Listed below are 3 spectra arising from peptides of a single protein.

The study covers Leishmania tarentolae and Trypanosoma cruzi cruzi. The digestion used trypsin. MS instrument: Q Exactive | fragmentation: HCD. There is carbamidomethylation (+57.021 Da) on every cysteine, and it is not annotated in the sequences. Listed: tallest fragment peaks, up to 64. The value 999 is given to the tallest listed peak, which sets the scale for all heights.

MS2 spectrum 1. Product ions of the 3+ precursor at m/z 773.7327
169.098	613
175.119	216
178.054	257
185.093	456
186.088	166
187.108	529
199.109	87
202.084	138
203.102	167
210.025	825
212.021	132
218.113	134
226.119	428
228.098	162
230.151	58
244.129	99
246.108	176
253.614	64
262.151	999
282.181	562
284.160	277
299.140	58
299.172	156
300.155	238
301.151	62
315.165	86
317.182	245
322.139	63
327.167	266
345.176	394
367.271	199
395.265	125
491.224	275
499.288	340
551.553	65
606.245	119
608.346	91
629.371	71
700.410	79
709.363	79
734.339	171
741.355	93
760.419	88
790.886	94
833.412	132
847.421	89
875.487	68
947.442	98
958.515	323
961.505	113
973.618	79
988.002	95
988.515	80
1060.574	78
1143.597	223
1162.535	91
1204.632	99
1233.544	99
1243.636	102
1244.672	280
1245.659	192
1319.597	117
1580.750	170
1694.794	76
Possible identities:
* VSGTPALLSSSDAATKVKDNDSR (0.99)
Fragment assignments:
* 169.098 = b2-H2O
* 175.119 = y1
* 187.108 = b2
* 226.119 = b3-H2O
* 228.098 = internal-SGT-H2O
* 244.129 = b3
* 246.108 = internal-SGT
* 262.151 = y2
* 282.181 = internal-PAL
* 317.182 = a4
* 327.167 = b4-H2O
* 345.176 = b4
* 395.265 = internal-PALL
* 491.224 = y4
* 606.245 = y5
* 608.346 = b7-H2O
* 734.339 = y6
* 790.886 = y15++
* 833.412 = y7
* 847.421 = y16++
* 961.505 = y8
* 988.002 = y19++
* 1204.632 = y11
* 1580.750 = y15

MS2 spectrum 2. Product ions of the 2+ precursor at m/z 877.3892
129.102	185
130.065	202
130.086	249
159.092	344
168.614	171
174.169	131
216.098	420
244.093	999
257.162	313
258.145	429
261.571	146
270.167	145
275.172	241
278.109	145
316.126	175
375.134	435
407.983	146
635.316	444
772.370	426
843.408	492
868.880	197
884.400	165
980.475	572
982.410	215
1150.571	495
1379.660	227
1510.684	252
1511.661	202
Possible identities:
* NEMNDGLHAHSSWQK (0.99)
Fragment assignments:
* 129.102 = y1-H2O
* 130.086 = y1-NH3
* 159.092 = imm W
* 216.098 = a2
* 244.093 = b2
* 257.162 = y2-H2O
* 258.145 = y2-NH3
* 275.172 = y2
* 375.134 = b3
* 635.316 = y5
* 772.370 = y6
* 843.408 = y7
* 868.880 = prec-NH3++
* 980.475 = y8
* 982.410 = b9
* 1150.571 = y10
* 1379.660 = y12
* 1510.684 = y13

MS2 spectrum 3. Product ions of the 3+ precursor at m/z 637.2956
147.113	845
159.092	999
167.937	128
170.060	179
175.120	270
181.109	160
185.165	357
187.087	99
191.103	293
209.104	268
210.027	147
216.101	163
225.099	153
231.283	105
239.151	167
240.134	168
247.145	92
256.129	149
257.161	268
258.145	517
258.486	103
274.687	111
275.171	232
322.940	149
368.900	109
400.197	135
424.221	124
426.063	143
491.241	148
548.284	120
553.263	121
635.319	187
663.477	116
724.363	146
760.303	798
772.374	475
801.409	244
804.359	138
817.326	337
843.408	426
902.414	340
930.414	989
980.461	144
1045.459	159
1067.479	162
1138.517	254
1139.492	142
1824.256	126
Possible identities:
* RNEMNDGLHAHSSWQK (0.99)
Fragment assignments:
* 147.113 = y1
* 159.092 = imm W
* 181.109 = internal-HA-CO
* 209.104 = internal-HA
* 225.099 = internal-HS
* 257.161 = y2-H2O
* 258.145 = y2-NH3
* 275.171 = y2
* 400.197 = b3
* 548.284 = y4
* 635.319 = y5
* 760.303 = b6
* 772.374 = y6
* 817.326 = b7
* 843.408 = y7
* 902.414 = a8
* 930.414 = b8
* 980.461 = y8
* 1067.479 = b9
* 1138.517 = b10

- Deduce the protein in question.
  Uncharacterized protein (LtaPh_3522600, A0A640KTP1, Leishmania tarentolae).

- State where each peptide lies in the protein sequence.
  VSGTPALLSSSDAATKVKDNDSR (83-105), RNEMNDGLHAHSSWQK (260-275), NEMNDGLHAHSSWQK (261-275).

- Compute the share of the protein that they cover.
  In residues: 39 of 291, or 13%.